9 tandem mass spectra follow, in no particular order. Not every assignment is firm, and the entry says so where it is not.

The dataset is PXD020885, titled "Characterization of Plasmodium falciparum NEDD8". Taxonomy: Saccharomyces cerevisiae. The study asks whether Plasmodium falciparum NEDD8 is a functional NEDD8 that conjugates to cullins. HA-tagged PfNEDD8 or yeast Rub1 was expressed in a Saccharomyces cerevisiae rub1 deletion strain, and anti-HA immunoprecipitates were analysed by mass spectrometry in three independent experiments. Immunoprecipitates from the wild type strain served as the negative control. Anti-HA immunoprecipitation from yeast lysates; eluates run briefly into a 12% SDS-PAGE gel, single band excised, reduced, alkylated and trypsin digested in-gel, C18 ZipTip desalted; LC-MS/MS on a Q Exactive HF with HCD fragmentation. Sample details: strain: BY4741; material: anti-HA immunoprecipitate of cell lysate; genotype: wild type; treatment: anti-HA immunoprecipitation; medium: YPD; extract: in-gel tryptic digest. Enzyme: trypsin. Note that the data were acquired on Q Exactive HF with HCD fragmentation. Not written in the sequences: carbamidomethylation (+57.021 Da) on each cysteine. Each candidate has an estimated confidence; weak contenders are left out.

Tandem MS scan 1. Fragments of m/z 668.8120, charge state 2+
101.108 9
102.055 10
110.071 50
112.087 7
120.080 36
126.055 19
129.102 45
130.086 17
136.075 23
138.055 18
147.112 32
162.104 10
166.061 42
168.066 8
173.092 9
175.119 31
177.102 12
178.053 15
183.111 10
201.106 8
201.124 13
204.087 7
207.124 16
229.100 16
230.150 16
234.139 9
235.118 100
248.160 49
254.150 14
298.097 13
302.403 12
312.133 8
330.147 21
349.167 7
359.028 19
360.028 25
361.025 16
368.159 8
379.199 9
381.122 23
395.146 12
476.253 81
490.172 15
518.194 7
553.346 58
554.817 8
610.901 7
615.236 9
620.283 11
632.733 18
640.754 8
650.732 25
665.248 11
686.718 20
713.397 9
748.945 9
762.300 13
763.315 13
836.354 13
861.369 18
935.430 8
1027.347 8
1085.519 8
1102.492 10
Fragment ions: y1 +K (147.112); y2 +T (248.160); y3 +M (379.199); y4 +P (476.253); y9 (1102.492); y10^2 +H (620.283); b2 +PH (235.118); b3 +C (395.146); b5 +GY (615.236); b6 +F (762.300); b7 +V (861.369); y1-H2O (129.102); y1-NH3 (130.086); y2-H2O (230.150); a2 (207.124); int(PM-CO) (201.106); int(PM) (229.100); int(HC) (298.097); int(PMT) (330.147); int(GYF) (368.159); int(CGY) (381.122); Imm-K (101.108); Imm-H (110.071); Imm-F (120.080); Imm-Y (136.075)
Candidate: PHCGYFVPMTK - very strong
Mods: only the fixed ones | Theoretical neutral mass: 1335.6104 Da | Precursor error: -0.7 ppm | Protein match: Tyrosine--tRNA ligase, cytoplasmic (TYS1, P36421) | Protein's organism: Saccharomyces cerevisiae

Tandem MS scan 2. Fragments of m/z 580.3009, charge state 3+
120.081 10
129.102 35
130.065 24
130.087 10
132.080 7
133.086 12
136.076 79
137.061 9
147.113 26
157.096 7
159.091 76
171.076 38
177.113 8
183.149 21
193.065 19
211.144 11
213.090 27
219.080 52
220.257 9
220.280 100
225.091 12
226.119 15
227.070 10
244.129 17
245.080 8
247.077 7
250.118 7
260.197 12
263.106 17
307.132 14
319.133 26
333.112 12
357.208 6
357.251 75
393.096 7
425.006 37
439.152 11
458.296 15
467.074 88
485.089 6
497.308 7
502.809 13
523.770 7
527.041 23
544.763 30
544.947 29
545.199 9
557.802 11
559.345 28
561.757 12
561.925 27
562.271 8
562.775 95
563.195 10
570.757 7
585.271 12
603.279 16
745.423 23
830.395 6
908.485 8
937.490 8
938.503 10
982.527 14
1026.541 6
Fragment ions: y1 +K (147.113); y2 +L (260.197); y3 +P (357.251); y4 +T (458.296); y5 +T (559.345); y6 +W (745.423); y7 +Y (908.485); b2 +DM (247.077); b5 +DKI (603.279); y1-H2O (129.102); y1-NH3 (130.087); b5-H2O (585.271); a2 (219.080); Imm-Y (136.076); Imm-W (159.091)
Candidate: DMDKILNYWTTPLK with an M+1 precursor - very strong
Mods: none | Theoretical neutral mass: 1736.8807 Da | Protein match: Protein PSP2 (PSP2, P50109) | Protein's organism: Saccharomyces cerevisiae

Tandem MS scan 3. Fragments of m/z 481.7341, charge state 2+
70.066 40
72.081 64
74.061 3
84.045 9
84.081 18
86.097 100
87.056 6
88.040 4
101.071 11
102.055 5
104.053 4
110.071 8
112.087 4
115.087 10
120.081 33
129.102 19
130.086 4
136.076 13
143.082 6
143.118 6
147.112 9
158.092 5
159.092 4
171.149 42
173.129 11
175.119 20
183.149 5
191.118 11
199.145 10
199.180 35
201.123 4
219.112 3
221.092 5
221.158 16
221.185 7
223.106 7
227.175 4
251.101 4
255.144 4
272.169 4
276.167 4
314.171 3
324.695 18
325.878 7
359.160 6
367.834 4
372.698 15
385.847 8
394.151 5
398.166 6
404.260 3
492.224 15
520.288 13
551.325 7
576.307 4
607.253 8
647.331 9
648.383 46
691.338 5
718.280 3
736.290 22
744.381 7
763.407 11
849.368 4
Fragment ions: y1 +R (175.119); y4 +GME (492.224); y5 +N[Deamidated] (607.253); y6 +E (736.290); y7 +I (849.368); b2 +LI (227.175); y1-NH3 (158.092); y6-H2O (718.280); a2 (199.180); Imm-E-H2O (84.045); Imm-L/I (86.097); Imm-E (102.055); Imm-M (104.053); Imm-R-NH3 (112.087)
Candidate: LIEN[Deamidated]GMER - strong
Mods: deamidation on N4 | Theoretical neutral mass: 961.4539 Da | Precursor error: -0.2 ppm | Protein match: General negative regulator of transcription subunit 5 (NOT5, Q12514) | Protein's organism: Saccharomyces cerevisiae

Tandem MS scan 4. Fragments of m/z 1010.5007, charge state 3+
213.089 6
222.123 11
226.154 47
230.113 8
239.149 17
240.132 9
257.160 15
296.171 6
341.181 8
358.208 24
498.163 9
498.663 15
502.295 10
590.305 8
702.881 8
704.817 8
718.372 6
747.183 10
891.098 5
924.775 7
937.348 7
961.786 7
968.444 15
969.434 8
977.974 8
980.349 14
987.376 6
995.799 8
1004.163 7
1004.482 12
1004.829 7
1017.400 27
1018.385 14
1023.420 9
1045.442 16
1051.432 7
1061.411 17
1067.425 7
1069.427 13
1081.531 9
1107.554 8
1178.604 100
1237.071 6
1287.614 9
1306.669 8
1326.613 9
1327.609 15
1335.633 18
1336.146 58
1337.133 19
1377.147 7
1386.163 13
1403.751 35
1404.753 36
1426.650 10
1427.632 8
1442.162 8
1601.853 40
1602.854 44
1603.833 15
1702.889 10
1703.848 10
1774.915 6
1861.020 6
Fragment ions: y4 (502.295); y6 +SE (718.372); y10 (1178.604); y12 +PK (1403.751); y14 +PT (1601.853); y15 +T (1702.889); y20^2 (1107.554); y25^2 (1386.163); b2 +KQ (257.160); b3 +T (358.208); b13 (1426.650); b2-H2O (239.149); b2-NH3 (240.132); b3-NH3 (341.181); b13-H2O^2 (704.817); prec-NH3^3 (1004.163); y12 13C (1404.753); y14 13C (1602.854)
Candidate: KQTPTEEESHSATPTPKPLSYSEVVER with an M+2 precursor - strong
Mods: none | Theoretical neutral mass: 3026.4833 Da | Protein match: Protein PSP2 (PSP2, P50109) | Protein's organism: Saccharomyces cerevisiae

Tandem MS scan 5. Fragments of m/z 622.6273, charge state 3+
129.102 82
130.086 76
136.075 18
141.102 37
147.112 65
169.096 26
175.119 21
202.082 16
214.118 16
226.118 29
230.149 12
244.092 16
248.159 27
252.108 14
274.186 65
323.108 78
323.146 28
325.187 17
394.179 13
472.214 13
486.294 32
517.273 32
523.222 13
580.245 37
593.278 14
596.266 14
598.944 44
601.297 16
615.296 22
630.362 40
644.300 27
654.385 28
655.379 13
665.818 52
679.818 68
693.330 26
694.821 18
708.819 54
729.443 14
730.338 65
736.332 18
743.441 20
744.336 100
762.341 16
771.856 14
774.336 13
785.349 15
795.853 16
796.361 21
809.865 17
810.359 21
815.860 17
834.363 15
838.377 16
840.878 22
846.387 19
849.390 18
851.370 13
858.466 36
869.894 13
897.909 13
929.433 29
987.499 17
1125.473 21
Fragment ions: y1 +K (147.112); y2 +T (248.159); y14^2 (849.390); y15^2 +P (897.909); y15^3 (598.944); b2 +AP (169.096); y1-H2O (129.102); y1-NH3 (130.086); y2-H2O (230.149); y14-NH3^2 (840.878); a2 (141.102); Imm-Y (136.075)
Candidate: APQVYVLPPPEEEMTK, carrying a calcium ion in place of two protons (+37.947 Da) at an undetermined site - weak

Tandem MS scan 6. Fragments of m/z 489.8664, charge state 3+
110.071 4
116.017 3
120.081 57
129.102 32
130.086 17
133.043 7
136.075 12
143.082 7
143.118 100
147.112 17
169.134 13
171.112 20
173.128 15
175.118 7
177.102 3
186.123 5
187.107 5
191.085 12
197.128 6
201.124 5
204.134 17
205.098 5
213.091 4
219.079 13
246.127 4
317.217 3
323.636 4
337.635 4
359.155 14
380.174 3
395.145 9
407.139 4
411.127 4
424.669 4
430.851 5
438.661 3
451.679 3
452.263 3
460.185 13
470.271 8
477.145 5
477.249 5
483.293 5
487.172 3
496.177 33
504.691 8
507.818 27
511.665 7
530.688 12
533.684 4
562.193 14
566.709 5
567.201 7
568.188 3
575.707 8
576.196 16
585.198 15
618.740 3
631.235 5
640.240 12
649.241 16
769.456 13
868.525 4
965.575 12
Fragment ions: y1 +K (147.112); y2 +G (204.134); y3 +I (317.217); y4 +C (477.249); y10^2 (575.707); y11^2 +F (649.241); b2 +AV (171.112); y1-H2O (129.102); y1-NH3 (130.086); y2-H2O (186.123); y2-NH3 (187.107); y10-H2O^2 (566.709); y10-NH3^2 (567.201); y11-H2O^2 (640.240); a2 (143.118); int(FG-CO) (177.102); int(FG) (205.098); Imm-F (120.081); Imm-C(cam) (133.043)
Candidate: AVFGFNDSDCIGK, carrying a calcium ion in place of two protons (+37.947 Da) at an undetermined site - strong
Protein match: Tryptophan--tRNA ligase, cytoplasmic (WRS1, Q12109) | Protein's organism: Saccharomyces cerevisiae

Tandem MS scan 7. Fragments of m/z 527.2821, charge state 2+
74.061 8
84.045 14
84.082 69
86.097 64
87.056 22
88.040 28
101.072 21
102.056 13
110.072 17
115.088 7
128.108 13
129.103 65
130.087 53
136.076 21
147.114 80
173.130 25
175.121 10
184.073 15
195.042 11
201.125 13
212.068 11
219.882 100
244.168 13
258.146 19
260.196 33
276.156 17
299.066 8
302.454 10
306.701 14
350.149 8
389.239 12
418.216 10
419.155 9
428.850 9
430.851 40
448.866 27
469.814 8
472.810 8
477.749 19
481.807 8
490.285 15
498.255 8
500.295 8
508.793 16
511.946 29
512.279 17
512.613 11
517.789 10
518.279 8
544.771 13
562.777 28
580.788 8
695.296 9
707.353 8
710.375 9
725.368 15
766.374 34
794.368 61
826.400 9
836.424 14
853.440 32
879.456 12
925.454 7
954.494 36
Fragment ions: y1 +K (147.114); y2 +L (260.196); y4 +SE[Cation:Na] (498.255); y7 +QQV (853.440); y8 +T (954.494); y8^2 (477.749); b2 +VT (201.125); b7 (794.368); y1-H2O (129.103); y1-NH3 (130.087); y7-NH3 (836.424); y7-H2O^2 (418.216); a2 (173.130); a7 (766.374); prec-H2O^2 (518.279); Imm-T (74.061); Imm-Q-NH3 (84.045); Imm-K-NH3 (84.082); Imm-L/I (86.097); Imm-Q (101.072)
Candidate: VTQQVSELK with a sodium ion in place of a proton (+21.982 Da); the site is not settled - strong
Protein match: Tryptophan--tRNA ligase, cytoplasmic (WRS1, Q12109) | Protein's organism: Saccharomyces cerevisiae

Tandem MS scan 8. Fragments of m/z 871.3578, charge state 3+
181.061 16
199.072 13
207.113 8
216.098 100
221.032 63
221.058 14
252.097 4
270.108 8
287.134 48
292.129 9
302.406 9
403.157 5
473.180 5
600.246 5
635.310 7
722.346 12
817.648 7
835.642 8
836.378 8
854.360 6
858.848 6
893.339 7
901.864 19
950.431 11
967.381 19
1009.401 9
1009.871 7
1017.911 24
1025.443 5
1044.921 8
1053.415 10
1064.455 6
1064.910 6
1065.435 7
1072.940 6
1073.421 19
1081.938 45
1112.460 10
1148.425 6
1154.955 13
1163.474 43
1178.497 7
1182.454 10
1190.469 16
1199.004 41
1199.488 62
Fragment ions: y6 (635.310); y7 +S (722.346); y8 +N (836.378); y9 +N (950.431); y10 +N (1064.455); y11 +N (1178.497); y17^2 (901.864); y18^2 +M (967.381); y19^2 +T (1017.911); y20^2 +A (1053.415); y21^2 +G (1081.938); y22^2 +Y (1163.474); y23^2 +A (1199.004); b2 +SQ (216.098); b3 +A (287.134); y17-NH3^2 (893.339); y19-NH3^2 (1009.401); y20-NH3^2 (1044.921); y21-H2O^2 (1072.940); y21-NH3^2 (1073.421); y22-NH3^2 (1154.955); y23-NH3^2 (1190.469); b2-NH3 (199.072); b3-NH3 (270.108); int(AYG) (292.129)
Candidate: SQAYGATMSNESNANNNNSTSNASR with a sodium ion in place of a proton (+21.982 Da); the site is not settled - strong
Protein match: Manganese resistance protein MNR2 (MNR2, P35724) | Protein's organism: Saccharomyces cerevisiae

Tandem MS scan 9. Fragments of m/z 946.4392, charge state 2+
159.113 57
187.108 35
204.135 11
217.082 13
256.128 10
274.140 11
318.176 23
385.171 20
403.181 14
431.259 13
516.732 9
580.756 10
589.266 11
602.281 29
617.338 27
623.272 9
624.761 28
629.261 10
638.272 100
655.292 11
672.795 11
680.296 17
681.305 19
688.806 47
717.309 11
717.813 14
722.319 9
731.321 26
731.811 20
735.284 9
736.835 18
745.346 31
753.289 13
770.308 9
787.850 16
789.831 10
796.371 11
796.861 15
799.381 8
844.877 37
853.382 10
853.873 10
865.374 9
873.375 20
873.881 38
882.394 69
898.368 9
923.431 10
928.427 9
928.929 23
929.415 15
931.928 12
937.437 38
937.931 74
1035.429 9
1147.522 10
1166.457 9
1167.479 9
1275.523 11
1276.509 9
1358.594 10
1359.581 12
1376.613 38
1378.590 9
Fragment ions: y2 +GK (204.135); y3 +N (318.176); y4 +L (431.259); y5 +W (617.338); y6 +D[Cation:Ca] (770.308); y7 +Q (898.368); y8 +H (1035.429); y9 +M (1166.457); y11 +PI (1376.613); y11^2 (688.806); y12^2 +L (745.346); y14^2 +SE (853.382); b2 +SV (187.108); b3 +S (274.140); b4 +E (403.181); b11 (1275.523); b11^2 (638.272); b12^2 +W (731.321); b13^2 +L (787.850); b14^2 +N (844.877); b15^2 +G (873.375); y6-NH3 (753.289); y11-H2O (1358.594); y11-NH3 (1359.581); y11-NH3^2 (680.296); y12-NH3^2 (736.835); b3-H2O (256.128); b4-H2O (385.171); b11-H2O^2 (629.261); b12-H2O^2 (722.319); a2 (159.113); prec-H2O^2 (937.437); prec-NH3^2 (937.931); int(SE) (217.082); b15^2 13C (873.881)
Candidate: SVSELPIMHQDWLNGK with a calcium ion in place of two protons (+37.947 Da) (unlocalised) - strong